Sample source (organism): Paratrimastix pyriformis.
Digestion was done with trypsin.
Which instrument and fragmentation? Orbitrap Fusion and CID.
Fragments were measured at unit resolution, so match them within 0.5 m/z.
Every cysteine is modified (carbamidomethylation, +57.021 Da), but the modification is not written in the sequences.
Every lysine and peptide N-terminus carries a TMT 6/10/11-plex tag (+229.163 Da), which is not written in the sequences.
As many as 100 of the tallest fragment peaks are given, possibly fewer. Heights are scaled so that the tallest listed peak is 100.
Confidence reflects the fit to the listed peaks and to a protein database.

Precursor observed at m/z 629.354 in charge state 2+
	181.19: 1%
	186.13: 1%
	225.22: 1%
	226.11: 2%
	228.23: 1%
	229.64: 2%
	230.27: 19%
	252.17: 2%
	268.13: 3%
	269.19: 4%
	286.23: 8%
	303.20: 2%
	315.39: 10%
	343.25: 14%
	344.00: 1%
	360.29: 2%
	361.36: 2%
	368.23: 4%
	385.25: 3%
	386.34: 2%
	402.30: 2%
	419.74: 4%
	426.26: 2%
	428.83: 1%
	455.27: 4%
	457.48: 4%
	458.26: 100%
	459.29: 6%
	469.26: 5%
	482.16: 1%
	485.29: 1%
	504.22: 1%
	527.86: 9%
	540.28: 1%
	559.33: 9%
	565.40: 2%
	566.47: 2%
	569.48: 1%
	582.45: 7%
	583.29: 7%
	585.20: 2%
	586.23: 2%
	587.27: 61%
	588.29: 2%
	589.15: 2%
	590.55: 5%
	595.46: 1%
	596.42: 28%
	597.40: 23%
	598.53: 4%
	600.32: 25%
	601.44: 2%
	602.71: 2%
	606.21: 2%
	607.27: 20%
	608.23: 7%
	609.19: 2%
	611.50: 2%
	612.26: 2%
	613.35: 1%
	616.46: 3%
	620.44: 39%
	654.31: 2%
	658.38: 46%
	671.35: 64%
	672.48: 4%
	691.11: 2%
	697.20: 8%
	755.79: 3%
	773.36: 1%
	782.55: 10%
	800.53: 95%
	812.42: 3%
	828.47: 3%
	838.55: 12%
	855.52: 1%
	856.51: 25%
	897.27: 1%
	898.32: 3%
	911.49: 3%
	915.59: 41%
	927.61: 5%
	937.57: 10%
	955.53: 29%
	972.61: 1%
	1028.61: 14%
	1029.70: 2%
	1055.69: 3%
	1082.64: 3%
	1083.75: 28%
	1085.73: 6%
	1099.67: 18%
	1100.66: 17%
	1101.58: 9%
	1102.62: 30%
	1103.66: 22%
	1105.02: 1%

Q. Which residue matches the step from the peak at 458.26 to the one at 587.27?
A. With a residue mass of 129.04, glutamate (E) matches the gap of 129.01.

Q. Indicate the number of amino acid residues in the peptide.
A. Residues: 9.

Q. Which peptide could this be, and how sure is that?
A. LDEAPTVQR - near certain

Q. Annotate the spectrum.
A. 303.20 [y2+] | 402.30 [y3+] | 252.17 [y4++] | 600.32 [y5+] | 671.35 [y6+] | 800.53 [y7+] | 915.59 [y8+] | 343.25 [b1+] | 458.26 [b2+] | 587.27 [b3+] | 658.38 [b4+] | 856.51 [b6+] | 955.53 [b7+] | 286.23 [y2-NH3+] | 385.25 [y3-NH3+] | 583.29 [y5-NH3+] | 654.31 [y6-NH3+] | 838.55 [b6-H2O+] | 937.57 [b7-H2O+] | 315.39 [a1+] | 559.33 [a3+] | 828.47 [a6+] | 927.61 [a7+] | 1055.69 [a8+] | 620.44 [parent-H2O++] | 459.29 [b2+ isotope] | 588.29 [b3+ isotope] | 601.44 [y5+ isotope] | 672.48 [y6+ isotope]

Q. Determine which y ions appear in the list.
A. y2, y3, y4, y5, y6, y7 and y8.

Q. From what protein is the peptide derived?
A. NTF2-related export protein (PAPYR_9202, A0ABQ8UG37), residues 69 to 77.